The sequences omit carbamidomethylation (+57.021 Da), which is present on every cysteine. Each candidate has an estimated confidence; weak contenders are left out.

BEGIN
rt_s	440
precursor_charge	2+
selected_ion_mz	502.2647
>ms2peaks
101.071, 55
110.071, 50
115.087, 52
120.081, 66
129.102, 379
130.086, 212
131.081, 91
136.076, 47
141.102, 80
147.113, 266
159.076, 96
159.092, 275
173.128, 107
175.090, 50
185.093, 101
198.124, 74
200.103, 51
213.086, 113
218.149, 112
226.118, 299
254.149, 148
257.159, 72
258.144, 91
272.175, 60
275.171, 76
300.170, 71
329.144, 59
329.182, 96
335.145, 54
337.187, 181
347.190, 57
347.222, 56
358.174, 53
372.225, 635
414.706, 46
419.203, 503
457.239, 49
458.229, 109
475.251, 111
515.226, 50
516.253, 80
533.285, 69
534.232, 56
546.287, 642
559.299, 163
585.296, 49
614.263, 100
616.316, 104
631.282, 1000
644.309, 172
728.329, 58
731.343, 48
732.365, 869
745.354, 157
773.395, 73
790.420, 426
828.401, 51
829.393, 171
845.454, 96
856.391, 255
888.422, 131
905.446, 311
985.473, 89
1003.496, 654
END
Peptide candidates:
  ASLWAQEAK [0.99]
Mods: none; Mass error: +1.4 ppm; Matched intensity: 35%; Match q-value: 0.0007; Precursor neutral mass: 1002.515 Da; Order not shown by the fragments: A1-S2
Interpreted peaks:
y(1) +K: 147.11
y(2) +A: 218.15
y(3) +E: 347.19
y(4) +Q: 475.25
y(5) +A: 546.29
y(6) +W: 732.37
y(7) +L: 845.45
b(2) +AS: 159.08
y(1)-H2O: 129.10
y(1)-NH3: 130.09
y(3)-H2O: 329.18
y(4)-H2O: 457.24
y(4)-NH3: 458.23
y(6)-NH3^2+: 358.17
b(3)-H2O: 254.15
a(2): 131.08
int(AQE): 329.14
int(WAQE): 515.23
Imm-Q: 101.07
Imm-W: 159.09

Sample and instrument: Proteolysis was carried out with trypsin. Acquisition was done on Orbitrap Fusion Lumos.